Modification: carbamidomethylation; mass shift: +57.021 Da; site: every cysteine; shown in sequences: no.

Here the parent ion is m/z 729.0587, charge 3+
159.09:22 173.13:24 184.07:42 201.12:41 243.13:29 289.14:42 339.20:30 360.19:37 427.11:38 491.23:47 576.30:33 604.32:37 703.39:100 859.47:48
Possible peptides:
* TVGIALNLESDNVGVVLMGAGR (90%)
Modifications: none
Elemental formula: C93H161N27O31S
Calculated mass: 2184.1573 Da
Intensity explained: 64%
Bond coverage: 6 of 21
Order taken from the database: T1-V2, G3-V13, G14-V15, G19-R22
Explained peaks: y7 703.39, y9 859.47, y5 491.23, b2 201.12, y4 360.19, y6 604.32, internal-LE 243.13, a2 173.13

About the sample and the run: The enzyme used for digestion was trypsin. Spectra were acquired on Q Exactive.